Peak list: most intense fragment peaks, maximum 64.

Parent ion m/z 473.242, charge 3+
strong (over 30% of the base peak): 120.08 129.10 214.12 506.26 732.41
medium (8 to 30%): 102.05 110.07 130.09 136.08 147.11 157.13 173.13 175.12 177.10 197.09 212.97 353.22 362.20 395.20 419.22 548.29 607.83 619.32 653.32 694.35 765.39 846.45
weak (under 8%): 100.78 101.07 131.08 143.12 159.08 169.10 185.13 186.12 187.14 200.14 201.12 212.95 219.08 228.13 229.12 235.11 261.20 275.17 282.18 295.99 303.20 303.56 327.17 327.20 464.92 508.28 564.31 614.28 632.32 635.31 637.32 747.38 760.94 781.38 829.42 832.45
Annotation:
| m/z | ion |
|---|---|
| 147.11 | y1 +K |
| 275.17 | y3 +GA |
| 362.20 | y4 +S |
| 419.22 | y5 +G |
| 506.26 | y6 +S |
| 653.32 | y7 +F |
| 327.17 | y7++ |
| 781.38 | y9 +GA |
| 201.12 | b2 +SL |
| 395.20 | b4 +HG |
| 637.32 | b6 +IE |
| 694.35 | b7 +G |
| 765.39 | b8 +A |
| 129.10 | y1-H2O |
| 130.09 | y1-NH3 |
| 200.14 | y2-H2O |
| 635.31 | y7-H2O |
| 619.32 | b6-H2O |
| 747.38 | b8-H2O |
| 173.13 | a2 |
| 235.11 | internal FS |
| 102.05 | imm(E) |
| 110.07 | imm(H) |
| 120.08 | imm(F) |
Best match: SLHGIEGAFSGSGAK 99%
Mods: none | Bonds covered: 10 of 14 | Organism: Bos taurus | Cleavage: one end was not made by the enzyme | Order taken from the database: S1-L2, H3-G4, I5-E6, G13-A14

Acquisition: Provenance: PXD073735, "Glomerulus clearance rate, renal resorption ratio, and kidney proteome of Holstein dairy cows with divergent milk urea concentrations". Sampled organism(s): Bos taurus. Recorded for this sample: strain: German Holstein; material: kidney cortex and medulla; medium: total mixed ration, 15% crude protein. Protein digestion was performed with trypsin. The instrument used was Q Exactive HF.